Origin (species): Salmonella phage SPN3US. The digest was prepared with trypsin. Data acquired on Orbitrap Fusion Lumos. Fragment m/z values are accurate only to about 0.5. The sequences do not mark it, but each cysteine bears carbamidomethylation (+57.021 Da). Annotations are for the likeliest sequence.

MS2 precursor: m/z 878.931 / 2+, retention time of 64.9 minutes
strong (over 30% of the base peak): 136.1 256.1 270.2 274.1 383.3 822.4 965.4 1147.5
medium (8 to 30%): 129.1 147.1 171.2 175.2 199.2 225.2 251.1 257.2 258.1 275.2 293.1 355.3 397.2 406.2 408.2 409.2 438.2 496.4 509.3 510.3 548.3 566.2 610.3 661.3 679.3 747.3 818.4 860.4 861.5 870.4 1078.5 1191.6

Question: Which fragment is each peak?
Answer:
y1 +K: 147.1
y3 +YQ: 438.2
y4 +A: 509.3
y5 +T: 610.3
y6 +H: 747.3
y7 +A: 818.4
y8 +F: 965.4
y9 +I: 1078.5
y10 +L: 1191.6
b3 +GTD: 274.1
b5 +YE: 566.2
b6 +L: 679.3
b10: 1147.5
y1-H2O: 129.1
y2-NH3: 258.1
b3-H2O: 256.1
b5-H2O: 548.3
b6-H2O: 661.3
a4: 409.2
Y immonium: 136.1

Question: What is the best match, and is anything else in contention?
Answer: GTDYELIFAHTAYQK
Probability: 99%
Alternative assignments: none found

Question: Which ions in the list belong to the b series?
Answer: b3, b5, b6 and b10.